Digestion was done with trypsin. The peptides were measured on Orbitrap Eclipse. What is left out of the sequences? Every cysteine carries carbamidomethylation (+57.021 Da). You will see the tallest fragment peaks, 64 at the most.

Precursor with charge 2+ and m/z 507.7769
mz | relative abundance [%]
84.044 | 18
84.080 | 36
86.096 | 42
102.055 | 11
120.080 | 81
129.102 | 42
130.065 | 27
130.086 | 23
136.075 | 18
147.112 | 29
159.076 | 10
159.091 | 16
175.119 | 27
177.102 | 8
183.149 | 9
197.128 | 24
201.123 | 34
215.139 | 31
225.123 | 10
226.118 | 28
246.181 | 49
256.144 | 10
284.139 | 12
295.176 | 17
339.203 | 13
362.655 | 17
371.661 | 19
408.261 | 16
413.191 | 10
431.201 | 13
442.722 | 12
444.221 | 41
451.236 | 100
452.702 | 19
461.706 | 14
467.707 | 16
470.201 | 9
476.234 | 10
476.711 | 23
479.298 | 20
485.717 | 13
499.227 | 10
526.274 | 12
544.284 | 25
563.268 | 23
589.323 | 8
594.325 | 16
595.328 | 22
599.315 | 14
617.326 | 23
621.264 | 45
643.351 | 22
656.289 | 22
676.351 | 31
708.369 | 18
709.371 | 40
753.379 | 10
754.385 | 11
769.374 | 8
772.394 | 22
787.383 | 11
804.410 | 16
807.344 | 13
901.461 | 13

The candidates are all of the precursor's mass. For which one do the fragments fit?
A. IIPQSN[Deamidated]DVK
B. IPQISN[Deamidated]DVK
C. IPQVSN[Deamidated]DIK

Candidate B.

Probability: 95%
Assignments: [(147.112, "y1"), (246.181, "y2"), (476.234, "y4"), (563.268, "y5"), (676.351, "y6"), (804.410, "y7"), (901.461, "y8"), (451.236, "y8++"), (339.203, "b3"), (769.374, "b7"), (129.102, "y1-H2O"), (130.086, "y1-NH3"), (787.383, "y7-NH3"), (442.722, "y8-NH3++"), (183.149, "a2"), (656.289, "int(PQISN[Deamidated]D)"), (84.044, "Imm-Q-NH3"), (84.080, "Imm-K-NH3"), (86.096, "Imm-L/I")]